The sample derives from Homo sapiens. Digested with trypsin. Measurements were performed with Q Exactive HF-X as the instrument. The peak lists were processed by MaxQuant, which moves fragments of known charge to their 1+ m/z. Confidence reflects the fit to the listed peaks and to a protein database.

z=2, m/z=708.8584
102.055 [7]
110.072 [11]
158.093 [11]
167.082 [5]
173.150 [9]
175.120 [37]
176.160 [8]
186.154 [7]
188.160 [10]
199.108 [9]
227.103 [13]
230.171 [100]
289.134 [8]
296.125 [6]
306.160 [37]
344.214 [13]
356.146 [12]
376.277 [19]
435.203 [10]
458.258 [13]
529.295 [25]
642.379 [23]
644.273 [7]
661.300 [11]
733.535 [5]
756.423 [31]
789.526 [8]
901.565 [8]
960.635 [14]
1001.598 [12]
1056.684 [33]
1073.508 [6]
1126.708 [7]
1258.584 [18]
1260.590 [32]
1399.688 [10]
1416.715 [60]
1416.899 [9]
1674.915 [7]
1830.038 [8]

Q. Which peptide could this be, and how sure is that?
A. [TMT6plex]-NNALNPEEMR
Assignment confidence: 99%

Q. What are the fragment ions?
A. imm(E) at 102.055, y(1)-NH3 at 158.093, y(1) at 175.120, tag ion at 230.171, y(2)-NH3 at 289.134, y(2) at 306.160, b(1) at 344.214, PEE internal at 356.146, y(3) at 435.203, b(2) at 458.258, b(3) at 529.295, b(4) at 642.379, y(5)-NH3 at 644.273, y(5) at 661.300, b(5) at 756.423, y(9) at 1073.508, prec at 1416.715

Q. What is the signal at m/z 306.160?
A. m/z 306.160 represents y(2), namely the last 2 residues (MR), charge 1+.

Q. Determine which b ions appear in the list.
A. b1, b2, b3, b4 and b5.